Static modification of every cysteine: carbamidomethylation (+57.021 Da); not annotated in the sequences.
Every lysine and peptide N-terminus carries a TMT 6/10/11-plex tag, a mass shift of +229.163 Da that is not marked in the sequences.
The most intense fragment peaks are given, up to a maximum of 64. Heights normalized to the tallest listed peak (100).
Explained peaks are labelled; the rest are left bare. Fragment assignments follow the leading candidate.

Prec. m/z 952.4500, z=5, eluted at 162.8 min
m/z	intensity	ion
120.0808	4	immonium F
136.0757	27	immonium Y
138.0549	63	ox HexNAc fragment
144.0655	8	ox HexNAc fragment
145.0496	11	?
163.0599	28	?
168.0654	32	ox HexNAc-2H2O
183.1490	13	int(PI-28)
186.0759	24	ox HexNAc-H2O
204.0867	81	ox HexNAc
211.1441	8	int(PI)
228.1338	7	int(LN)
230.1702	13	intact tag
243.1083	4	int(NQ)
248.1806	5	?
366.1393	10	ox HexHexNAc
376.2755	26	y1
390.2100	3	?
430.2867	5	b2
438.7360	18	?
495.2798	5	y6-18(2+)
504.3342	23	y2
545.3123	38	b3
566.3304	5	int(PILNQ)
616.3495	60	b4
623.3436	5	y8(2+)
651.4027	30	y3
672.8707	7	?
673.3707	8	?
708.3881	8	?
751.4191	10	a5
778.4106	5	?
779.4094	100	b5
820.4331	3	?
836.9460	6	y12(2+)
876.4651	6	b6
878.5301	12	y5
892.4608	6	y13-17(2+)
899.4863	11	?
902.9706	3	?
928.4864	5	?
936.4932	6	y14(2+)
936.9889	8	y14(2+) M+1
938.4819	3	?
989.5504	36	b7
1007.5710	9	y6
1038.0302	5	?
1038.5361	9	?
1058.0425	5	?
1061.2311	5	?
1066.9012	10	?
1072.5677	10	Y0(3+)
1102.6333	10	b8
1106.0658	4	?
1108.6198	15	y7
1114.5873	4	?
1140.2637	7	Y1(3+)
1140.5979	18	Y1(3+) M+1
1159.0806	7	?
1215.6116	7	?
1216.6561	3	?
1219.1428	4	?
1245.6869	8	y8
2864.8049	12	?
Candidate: SLDAYPILNQAQALENHTEVQFQK with an N-glycan of about 1541 Da, composition not settled, taking the precursor as the M+2 isotope peak
Match confidence: 90%

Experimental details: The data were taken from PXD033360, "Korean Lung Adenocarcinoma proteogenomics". The material is from Homo sapiens. Recorded for this sample: material: lung tissue; clinical group: never-smoker lung adenocarcinoma without EGFR or ALK alteration; extract: tryptic peptides, high-pH reversed-phase fraction, global proteome; fraction: 16. Digestion enzyme: trypsin. Measured on Q Exactive (HCD).